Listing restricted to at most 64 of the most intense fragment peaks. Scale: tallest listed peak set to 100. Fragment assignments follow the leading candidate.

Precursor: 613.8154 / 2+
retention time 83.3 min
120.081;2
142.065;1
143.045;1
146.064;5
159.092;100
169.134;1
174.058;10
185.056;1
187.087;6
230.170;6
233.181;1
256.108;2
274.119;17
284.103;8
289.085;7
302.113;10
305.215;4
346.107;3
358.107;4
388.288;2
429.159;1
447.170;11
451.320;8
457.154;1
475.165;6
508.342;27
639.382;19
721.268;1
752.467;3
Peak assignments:
y1: 451.320
y2: 508.342
y3: 639.382
y4: 752.467
b1: 174.058
b2: 289.085
b3: 475.165
b3-H2O: 457.154
a1: 146.064
a3: 447.170
DW-CO internal: 274.119
DW internal: 302.113
immonium W: 159.092
tag ion: 305.215
Plausible peptides: {"(ac)-MDWLMGK(tmtpro)": 0.99}
Modifications: acetylation on the N-terminus and a TMTpro tag on K7 | Formula: C49[13C]7H88N10[15N]2O14S2 | Share of listed intensity explained: 85% | Bond coverage: 6 of 6 | Source protein: MOB kinase activator 2 (Mob2, A0A8I6ABE4) | Position in protein: 1-7 | Observed mass: 1225.616 Da | Order not fixed by the main ion series: none

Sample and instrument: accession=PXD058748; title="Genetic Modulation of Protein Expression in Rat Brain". The origin of the sample is Rattus norvegicus. Peptides were generated by digestion with trypsin. Which instrument and fragmentation? Orbitrap Fusion and HCD.